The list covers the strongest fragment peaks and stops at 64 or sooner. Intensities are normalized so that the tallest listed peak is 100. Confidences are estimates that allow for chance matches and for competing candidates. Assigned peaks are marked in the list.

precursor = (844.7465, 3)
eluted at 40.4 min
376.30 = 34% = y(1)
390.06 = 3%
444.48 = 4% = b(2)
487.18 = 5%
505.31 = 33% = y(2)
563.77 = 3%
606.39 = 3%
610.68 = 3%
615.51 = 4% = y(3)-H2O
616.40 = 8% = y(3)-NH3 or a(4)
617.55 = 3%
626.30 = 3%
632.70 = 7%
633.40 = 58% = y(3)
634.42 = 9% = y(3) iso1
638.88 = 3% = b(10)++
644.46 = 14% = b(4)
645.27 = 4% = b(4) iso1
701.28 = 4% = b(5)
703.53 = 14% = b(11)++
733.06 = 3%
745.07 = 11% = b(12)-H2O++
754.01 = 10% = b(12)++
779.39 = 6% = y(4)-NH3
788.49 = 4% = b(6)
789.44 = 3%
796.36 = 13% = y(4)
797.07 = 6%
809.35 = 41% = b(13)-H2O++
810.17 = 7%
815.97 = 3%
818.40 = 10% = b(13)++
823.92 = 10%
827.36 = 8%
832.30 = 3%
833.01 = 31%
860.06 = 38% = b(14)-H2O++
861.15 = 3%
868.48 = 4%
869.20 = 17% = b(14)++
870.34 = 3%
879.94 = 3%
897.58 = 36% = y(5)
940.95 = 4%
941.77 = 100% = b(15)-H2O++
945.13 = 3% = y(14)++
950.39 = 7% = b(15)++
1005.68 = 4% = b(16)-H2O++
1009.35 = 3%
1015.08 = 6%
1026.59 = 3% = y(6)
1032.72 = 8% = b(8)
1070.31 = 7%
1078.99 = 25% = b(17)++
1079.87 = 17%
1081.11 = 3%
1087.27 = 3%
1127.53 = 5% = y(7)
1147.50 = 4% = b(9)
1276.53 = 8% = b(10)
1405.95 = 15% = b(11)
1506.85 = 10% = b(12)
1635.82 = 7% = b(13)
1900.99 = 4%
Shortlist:
1. (+229.16)-LTSIGSDEDEETETYQEK(+229.16) | firm
Mods: a TMT 6/10/11-plex tag on the N-terminus and a TMT 6/10/11-plex tag on K18 | Elemental formula: C101[13C]8H172N22[15N]2O44 | Cleavages seen: 14 of 17 | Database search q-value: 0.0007 | Order taken from the database: L1-T2, S3-I4, D7-E8

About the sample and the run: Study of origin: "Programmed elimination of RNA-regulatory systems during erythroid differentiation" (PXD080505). Organisms in this study: Homo sapiens and Mus musculus. The study asks how the CTLH (GID) ubiquitin ligase complex, directed by YPEL5, eliminates RNA-regulatory proteins during late erythropoiesis. These runs are the 12 basic reversed-phase fractions of one TMT-multiplexed proteomics experiment on sorted blood reticulocytes, apparently comparing mice deficient in UBE2H or MAEA (CTLH pathway components) with controls. Sample details: material: sorted blood reticulocytes; method: TMT multiplexed, SPS-MS3 with FAIMS; fraction: BPRP fraction 06. Proteolytic enzyme: trypsin. MS/MS fragmentation: CID. Low-resolution MS/MS; allow 0.5 m/z on fragment masses.